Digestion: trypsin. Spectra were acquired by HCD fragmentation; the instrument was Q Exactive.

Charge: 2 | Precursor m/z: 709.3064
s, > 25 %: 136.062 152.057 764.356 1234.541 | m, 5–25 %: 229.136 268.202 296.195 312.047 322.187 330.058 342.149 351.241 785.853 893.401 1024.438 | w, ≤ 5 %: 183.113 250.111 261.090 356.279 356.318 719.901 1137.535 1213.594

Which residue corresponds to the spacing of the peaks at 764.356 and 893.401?
The distance between the peaks is 129.045, which fits the residue mass of glutamate (E), 129.043.

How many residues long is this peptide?
The peptide is 11 residues long.

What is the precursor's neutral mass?
1416.598 Da, found by subtracting 1.00728 from the m/z and multiplying the difference by 2.

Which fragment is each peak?
322.187 = y2 +FR | 764.356 = y6 | 893.401 = y7 +E | 1024.438 = y8 +M | 183.113 = b2-H3PO4 | 296.195 = b3-H3PO4 | 261.090 = int. ME

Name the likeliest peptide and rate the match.
  LS[Phospho]LMEPESEFR - high, 99%

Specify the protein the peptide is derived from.
Perilipin-1 (PLIN1, O60240), residues 407 to 417.

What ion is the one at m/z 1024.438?
Assignment for m/z 1024.438: y8, i.e. the last 8 residues (MEPESEFR), charge 1+.

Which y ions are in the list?
y2, y6, y7 and y8.